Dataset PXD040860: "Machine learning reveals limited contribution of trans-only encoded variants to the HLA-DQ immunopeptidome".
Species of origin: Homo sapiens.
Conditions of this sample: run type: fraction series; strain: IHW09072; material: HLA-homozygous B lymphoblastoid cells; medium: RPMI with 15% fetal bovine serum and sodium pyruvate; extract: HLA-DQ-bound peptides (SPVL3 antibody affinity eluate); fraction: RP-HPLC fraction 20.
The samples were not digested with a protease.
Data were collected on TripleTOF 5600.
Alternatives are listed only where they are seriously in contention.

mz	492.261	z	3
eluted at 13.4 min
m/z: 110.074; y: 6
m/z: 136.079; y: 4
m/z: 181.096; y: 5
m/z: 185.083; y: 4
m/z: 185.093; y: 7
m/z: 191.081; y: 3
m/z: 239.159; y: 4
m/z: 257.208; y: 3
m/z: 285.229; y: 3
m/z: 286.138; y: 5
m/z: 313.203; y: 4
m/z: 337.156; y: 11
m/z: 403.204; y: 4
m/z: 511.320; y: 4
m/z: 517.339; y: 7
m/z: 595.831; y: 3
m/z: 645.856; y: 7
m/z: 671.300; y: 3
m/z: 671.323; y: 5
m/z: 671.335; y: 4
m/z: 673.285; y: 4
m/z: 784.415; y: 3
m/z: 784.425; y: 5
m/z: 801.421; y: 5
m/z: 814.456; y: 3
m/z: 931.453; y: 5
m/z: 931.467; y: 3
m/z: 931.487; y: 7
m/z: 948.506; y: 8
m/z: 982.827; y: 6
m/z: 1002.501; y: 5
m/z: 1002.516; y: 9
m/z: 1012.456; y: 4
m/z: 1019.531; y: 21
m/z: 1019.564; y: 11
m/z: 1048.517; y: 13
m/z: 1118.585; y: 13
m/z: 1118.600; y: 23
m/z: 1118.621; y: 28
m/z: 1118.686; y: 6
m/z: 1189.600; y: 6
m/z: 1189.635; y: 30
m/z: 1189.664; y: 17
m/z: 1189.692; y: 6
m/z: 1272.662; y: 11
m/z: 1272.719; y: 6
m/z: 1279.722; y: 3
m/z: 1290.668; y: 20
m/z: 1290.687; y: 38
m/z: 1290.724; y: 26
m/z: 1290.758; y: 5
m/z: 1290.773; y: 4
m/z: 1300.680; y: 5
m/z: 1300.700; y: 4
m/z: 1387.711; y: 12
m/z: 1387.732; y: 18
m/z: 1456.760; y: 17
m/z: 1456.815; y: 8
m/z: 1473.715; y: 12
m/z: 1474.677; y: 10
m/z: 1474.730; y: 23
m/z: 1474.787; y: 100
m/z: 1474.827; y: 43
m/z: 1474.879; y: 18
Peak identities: 403.204 (y3) | 801.421 (y6) | 948.506 (y7) | 1019.531 (y8) | 1118.600 (y9) | 1189.635 (y10) | 1290.687 (y11) | 645.856 (y11 2+) | 1387.732 (y12) | 185.093 (b2) | 286.138 (b3) | 1300.680 (b12) | 671.323 (y5-NH3) | 784.415 (y6-NH3) | 931.467 (y7-NH3) | 1002.516 (y8-NH3) | 1272.662 (y11-H2O) | 1474.787 (precursor)
Potential peptides:
* SPTAVAFLERNNR (prob. 99%)
Modified residues: none; Theoretical neutral mass: 1473.7688 Da; Matched intensity: 42%; Cleavages seen: 9 of 12; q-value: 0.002; From protein: Syntaxin-10 (STX10, O60499); Protein positions: 108-120; Neutral mass: 1473.761 Da; Order not shown by the fragments: L8-R10